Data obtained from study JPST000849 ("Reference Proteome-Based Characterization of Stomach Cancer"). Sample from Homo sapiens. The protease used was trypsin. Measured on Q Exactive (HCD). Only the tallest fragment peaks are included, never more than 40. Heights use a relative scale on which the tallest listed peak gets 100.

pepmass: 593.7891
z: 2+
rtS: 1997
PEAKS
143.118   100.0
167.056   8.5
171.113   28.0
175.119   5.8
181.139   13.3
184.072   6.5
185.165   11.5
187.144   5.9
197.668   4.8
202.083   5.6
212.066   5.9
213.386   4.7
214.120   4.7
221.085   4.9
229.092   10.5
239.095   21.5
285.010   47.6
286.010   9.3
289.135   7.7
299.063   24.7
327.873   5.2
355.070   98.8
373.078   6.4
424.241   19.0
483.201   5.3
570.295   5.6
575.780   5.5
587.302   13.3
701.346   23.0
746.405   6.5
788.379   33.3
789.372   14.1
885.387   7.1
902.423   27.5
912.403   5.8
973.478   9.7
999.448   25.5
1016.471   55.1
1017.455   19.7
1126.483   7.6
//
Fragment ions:
y(1) +R(+6) 181.139
y(3) +GW 424.241
y(4) +Y 587.302
y(5) +N 701.346
y(6) +S 788.379
y(7) +N 902.423
y(8) +N 1016.471
b(2) +AV 171.113
y(8)-NH3 999.448
a(2) 143.118
int NS-H2O 184.072
int NS 202.083
int VN 214.120
int NN 229.092
Hits:
1) AVNNSNYGWR(+6) (almost certain, 99%)
Matched intensity: 50%; Bond coverage: 7 of 9; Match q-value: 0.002; From protein: THO complex subunit 1 (THOC1, Q96FV9); Position in protein: 486-495; Organism: Homo sapiens; Order not shown by the fragments: A1-V2, G8-W9